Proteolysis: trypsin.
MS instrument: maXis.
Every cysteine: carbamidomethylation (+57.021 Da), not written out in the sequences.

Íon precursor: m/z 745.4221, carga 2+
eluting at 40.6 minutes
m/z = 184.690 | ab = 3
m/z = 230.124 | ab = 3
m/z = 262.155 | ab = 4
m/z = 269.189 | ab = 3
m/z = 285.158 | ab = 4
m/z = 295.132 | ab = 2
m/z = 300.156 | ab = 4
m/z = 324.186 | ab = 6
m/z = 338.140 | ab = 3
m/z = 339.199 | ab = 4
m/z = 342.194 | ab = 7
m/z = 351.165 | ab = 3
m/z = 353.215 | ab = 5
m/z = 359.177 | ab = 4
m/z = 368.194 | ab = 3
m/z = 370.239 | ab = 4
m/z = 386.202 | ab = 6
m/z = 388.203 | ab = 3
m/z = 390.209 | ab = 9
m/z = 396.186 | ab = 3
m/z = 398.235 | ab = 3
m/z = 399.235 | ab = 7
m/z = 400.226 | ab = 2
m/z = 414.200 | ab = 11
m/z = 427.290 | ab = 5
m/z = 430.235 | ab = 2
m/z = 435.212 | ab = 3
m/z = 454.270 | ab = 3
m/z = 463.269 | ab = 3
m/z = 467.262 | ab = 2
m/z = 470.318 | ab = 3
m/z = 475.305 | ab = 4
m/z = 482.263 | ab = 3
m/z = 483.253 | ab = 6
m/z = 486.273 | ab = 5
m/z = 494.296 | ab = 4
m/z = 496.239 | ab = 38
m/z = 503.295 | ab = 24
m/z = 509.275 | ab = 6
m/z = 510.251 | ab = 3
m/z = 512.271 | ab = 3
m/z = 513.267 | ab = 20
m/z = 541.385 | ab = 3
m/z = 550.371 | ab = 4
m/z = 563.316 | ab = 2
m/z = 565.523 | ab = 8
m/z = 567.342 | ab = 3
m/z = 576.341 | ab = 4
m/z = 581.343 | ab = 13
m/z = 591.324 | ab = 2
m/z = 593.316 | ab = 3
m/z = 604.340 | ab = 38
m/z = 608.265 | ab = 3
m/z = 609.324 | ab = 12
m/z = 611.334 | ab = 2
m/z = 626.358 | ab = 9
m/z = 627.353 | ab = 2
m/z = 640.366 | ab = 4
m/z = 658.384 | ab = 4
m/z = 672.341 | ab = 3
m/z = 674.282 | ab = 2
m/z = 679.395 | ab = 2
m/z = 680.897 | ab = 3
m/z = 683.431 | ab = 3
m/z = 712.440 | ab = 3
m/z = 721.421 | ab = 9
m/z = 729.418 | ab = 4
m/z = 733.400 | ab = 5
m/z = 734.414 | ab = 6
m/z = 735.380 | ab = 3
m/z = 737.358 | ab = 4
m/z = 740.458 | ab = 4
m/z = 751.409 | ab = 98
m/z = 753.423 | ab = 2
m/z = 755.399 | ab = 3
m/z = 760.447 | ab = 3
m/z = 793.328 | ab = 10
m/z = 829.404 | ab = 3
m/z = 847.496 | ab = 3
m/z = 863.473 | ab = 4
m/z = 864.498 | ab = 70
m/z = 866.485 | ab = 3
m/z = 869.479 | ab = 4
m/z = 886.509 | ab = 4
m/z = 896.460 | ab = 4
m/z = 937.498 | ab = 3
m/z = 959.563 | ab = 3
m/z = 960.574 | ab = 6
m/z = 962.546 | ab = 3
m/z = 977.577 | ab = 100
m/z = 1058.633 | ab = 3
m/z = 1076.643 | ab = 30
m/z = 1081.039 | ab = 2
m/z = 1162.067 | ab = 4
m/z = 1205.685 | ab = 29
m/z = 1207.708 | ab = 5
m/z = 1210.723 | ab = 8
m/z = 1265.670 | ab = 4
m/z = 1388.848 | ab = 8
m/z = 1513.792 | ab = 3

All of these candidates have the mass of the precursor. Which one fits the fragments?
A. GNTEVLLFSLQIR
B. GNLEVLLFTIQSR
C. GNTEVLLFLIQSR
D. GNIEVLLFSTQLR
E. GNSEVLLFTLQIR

Result: B, GNLEVLLFTIQSR.

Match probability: 99%
Interpreted peaks:
262.155,y2
285.158,b3
386.202,a4
390.209,y3
396.186,b4-18
414.200,b4
486.273,y4-17
496.239,b5-17
503.295,y4
513.267,b5
604.340,y5
609.324,b6-17
626.358,b6
721.421,b7-18
733.400,y6-18
751.409,y6
864.498,y7
869.479,b8-17
886.509,b8
959.563,y8-18
977.577,y8
1058.633,y9-18
1076.643,y9
1205.685,y10